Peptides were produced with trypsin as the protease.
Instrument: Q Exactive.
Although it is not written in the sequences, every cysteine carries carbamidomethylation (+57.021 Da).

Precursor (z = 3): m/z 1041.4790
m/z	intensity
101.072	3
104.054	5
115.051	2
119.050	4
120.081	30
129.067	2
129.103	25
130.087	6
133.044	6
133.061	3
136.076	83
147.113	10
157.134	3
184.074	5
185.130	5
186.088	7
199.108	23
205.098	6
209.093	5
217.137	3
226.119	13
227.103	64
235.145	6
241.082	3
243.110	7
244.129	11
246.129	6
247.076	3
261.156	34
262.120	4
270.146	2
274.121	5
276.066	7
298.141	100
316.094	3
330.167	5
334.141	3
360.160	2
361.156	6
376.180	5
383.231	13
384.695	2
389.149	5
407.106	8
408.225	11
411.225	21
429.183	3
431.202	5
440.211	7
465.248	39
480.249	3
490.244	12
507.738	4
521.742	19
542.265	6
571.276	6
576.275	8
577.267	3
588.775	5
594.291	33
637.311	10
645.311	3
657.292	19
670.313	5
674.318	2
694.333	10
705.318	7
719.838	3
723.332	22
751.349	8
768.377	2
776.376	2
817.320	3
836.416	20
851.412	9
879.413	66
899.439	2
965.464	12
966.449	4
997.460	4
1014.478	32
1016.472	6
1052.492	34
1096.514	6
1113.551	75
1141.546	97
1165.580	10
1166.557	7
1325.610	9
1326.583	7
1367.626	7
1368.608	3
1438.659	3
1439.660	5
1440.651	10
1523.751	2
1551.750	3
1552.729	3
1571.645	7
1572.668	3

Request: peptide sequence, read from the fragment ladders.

The neutral mass of the precursor (m/z 1041.4790, 3+) is 3121.415 Da.

y ladder (C-terminus first), start = water + proton (19.018):
y1 147.113: +128.095 = K
y2 261.156: +114.043 = N
y3 408.225: +147.069 = F
y4 465.248: +57.023 = G
y5 594.291: +129.043 = E
y6 723.332: +129.041 = E
y7 836.416: +113.084 = L/I
y8 965.464: +129.048 = E
y9 1052.492: +87.028 = S
y10 1165.580: +113.088 = L/I
y11 1325.610: +160.030 = C(+57.02)
y12 1440.651: +115.041 = D
The gap from the last y ion to the whole peptide (MH+) is 1681.77, which corresponds to a gap, left open

For the b series, read from the N-terminus and start from a proton (1.007):
b? 490.244: +489.237 = a gap, left open
b? 637.311: +147.067 = F
b? 694.333: +57.022 = G
b? 751.349: +57.016 = G
b? 879.413: +128.064 = Q
b? 1141.546: +262.133 = maybe V + Y; order not shown
b? 1367.626: +226.080 = maybe E + P; order not shown
b? 1438.659: +71.033 = A
b? 1551.750: +113.091 = L/I

The complement of y 1440.651 lies 131.03 from b 1551.750: M

Combined: (489.237 Da)FGGQ(262.133 Da)(226.080 Da)ALMDCLSELEEGFNK. These steps give only the mass of each gap. Any L could be I.

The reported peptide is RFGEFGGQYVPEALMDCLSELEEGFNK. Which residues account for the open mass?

- RFGE: calculated 489.234, observed 489.237
- YV: calculated 262.132, observed 262.133
- PE: calculated 226.095, observed 226.080
Peptide mass: 3121.416 Da (calculated).

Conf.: 0.99
Peaks accounted for: imm(Q) = 101.072; imm(M) = 104.054; int(GG) = 115.051; imm(F) = 120.081; y1-H2O = 129.103; y1-NH3 = 130.087; imm(C(cam)) = 133.044; imm(Y) = 136.076; y1 = 147.113; int(AL-CO) = 157.134; int(AL) = 185.130; int(GQ) = 186.088; int(PE-CO) = 199.108; int(FG) = 205.098; int(PE-H2O) = 209.093; int(PE) = 227.103; int(GGQ) = 243.110; y2-NH3 = 244.129; int(CL-CO) = 246.129; int(MD) = 247.076; y2 = 261.156; int(FN) = 262.120; int(CL) = 274.121; int(DC) = 276.066; int(PEA) = 298.141; int(LSE) = 330.167; int(FGE) = 334.141; int(LMD) = 360.160; int(CLS) = 361.156; b7++ = 376.180; int(DCL) = 389.149; int(MDC) = 407.106; y3 = 408.225; int(PEAL) = 411.225; b8-H2O++ = 431.202; b8++ = 440.211; y4 = 465.248; b4 = 490.244; b9++ = 521.742; int(PEALM) = 542.265; b10++ = 571.276; y5-H2O = 576.275; y5-NH3 = 577.267; y5 = 594.291; b5 = 637.311; int(PEALMD) = 657.292; b6 = 694.333; y6-H2O = 705.318; b13++ = 719.838; y6 = 723.332; b7 = 751.349; b14++ = 776.376; y7 = 836.416; a8 = 851.412; b8 = 879.413; y8 = 965.464; y9 = 1052.492; a10 = 1113.551; b10 = 1141.546; y10 = 1165.580; y11 = 1325.610; b12 = 1367.626; b13 = 1438.659; y12 = 1440.651; b14 = 1551.750